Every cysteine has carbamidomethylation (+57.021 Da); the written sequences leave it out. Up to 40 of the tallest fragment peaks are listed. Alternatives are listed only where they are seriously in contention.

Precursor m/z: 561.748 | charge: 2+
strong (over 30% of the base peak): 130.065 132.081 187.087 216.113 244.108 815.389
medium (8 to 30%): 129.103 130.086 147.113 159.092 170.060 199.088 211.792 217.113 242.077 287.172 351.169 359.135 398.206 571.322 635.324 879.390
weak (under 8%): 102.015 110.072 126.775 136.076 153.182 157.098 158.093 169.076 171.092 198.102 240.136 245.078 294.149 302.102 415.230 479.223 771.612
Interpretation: GWDEGVQGM(ox)K
Posterior probability: 99%
Modified residues: oxidation on M9 | Calculated monoisotopic mass: 1121.4812 Da | Share of listed intensity explained: 51% | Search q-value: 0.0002 | Organism: Cupriavidus necator | Stretches of unproven order: G1-W2, G5-V6
What each peak is:
ion	m/z
y1-H2O	129.103
y1-NH3	130.086
y1	147.113
W immonium	159.092
a2	216.113
b2	244.108
y3-CH4SO	287.172
y2	294.149
y3	351.169
b3	359.135
y4-CH4SO	415.230
y4	479.223
y6-CH4SO	571.322
y6	635.324
y8-CH4SO	815.389
y8	879.390

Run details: Derived from Cupriavidus necator H16. The protease used was trypsin. Acquired on Q Exactive HF. Charge deconvolution was applied to those fragments whose charge was readable.